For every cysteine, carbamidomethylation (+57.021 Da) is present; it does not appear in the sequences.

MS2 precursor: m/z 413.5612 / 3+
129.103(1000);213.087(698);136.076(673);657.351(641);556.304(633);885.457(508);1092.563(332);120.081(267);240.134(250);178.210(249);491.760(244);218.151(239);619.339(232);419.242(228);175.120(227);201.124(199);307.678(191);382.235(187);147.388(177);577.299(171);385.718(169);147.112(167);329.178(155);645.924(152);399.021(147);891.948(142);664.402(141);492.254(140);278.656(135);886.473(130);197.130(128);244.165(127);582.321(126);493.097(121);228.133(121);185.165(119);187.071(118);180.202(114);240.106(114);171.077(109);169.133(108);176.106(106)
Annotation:
y1 +R	175.120
y3 +IM	419.242
y4 +H	556.304
y4^2	278.656
y5 +T	657.351
y5^2	329.178
y6^2 +I	385.718
y7 +D	885.457
y8^2 +P	491.760
b5	582.321
y9-H2O	1092.563
b2-NH3	240.134
b2-H2O^2	120.081
ID: KQPDITHIMR (almost certain, 99%)
Calculated mass: 1237.6601 Da | Intensity explained: 38% | Bonds covered: 7 of 9 | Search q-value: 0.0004 | From protein: Cyclin-A2-like (LOC113508488, A0A7E5X2D9)

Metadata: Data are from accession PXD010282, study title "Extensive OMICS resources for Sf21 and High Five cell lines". The study's record names Spodoptera frugiperda and Trichoplusia ni. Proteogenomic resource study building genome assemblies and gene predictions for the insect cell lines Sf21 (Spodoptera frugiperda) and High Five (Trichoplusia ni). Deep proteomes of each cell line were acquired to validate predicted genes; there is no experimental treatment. Experimental condition: strain: High Five; material: cells; extract: tryptic peptides, high pH reversed-phase prefractionated; method: MaxQuant Andromeda peak list, HCD FTMS. Digestion: trypsin. These are deconvoluted peaks, so an ion of higher charge, the precursor included, can appear at its 1+ m/z.